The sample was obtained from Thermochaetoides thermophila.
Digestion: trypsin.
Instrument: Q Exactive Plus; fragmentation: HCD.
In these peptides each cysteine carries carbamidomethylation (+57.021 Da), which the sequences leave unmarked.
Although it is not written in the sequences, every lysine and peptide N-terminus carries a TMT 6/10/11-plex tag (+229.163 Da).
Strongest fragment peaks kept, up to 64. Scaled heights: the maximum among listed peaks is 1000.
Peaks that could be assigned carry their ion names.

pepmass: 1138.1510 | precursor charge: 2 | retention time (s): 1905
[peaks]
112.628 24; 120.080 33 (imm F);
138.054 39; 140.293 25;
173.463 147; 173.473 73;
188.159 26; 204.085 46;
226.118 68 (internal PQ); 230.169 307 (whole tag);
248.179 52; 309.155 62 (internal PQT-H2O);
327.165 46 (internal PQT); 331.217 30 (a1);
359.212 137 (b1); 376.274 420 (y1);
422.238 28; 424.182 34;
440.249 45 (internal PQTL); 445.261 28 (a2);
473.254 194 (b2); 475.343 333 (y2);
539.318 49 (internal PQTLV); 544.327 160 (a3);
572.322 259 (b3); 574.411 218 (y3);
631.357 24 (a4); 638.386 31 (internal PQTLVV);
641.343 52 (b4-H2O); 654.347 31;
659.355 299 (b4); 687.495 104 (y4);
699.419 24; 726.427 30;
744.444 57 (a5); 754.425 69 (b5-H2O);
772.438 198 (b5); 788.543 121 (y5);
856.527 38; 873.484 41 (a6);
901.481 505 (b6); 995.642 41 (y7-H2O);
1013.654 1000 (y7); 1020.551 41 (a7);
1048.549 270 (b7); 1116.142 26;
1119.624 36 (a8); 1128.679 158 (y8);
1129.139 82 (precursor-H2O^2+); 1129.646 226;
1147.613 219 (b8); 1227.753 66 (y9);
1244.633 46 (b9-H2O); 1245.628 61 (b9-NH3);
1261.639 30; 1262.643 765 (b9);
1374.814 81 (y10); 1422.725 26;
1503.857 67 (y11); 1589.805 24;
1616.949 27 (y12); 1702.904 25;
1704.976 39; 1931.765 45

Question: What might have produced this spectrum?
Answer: ENVSIEFVDPQTLVVK
Estimated confidence: 99%

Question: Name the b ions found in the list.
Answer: b1, b2, b3, b4, b5, b6, b7, b8 and b9.

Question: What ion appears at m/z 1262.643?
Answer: Identity of m/z 1262.643: b9 - the first 9 residues (ENVSIEFVD), charge 1+.